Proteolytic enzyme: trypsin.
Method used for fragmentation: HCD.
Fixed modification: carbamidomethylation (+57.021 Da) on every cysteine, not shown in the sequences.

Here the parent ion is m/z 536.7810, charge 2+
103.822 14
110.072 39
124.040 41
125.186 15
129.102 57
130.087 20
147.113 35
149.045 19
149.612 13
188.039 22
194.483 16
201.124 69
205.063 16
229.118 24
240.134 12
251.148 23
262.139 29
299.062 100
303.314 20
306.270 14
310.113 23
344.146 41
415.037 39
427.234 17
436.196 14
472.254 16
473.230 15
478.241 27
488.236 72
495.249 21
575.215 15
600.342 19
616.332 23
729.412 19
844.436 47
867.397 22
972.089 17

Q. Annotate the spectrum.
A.
147.11 → y1 +K
262.14 → y2 +D
488.24 → y4 +PE
616.33 → y5 +K
729.41 → y6 +I
844.44 → y7 +D
229.12 → b2 +VE
344.15 → b3 +D
129.10 → y1-H2O
130.09 → y1-NH3
478.24 → y8-H2O^2
201.12 → a2

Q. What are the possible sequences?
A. VEDIKPEDK [confident]

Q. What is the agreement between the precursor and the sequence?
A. Computed m/z 536.7797, giving +2.5 ppm error.

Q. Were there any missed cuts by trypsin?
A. It has none.

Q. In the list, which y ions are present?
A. y1, y2, y4, y5, y6 and y7.

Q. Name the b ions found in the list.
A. b2 and b3.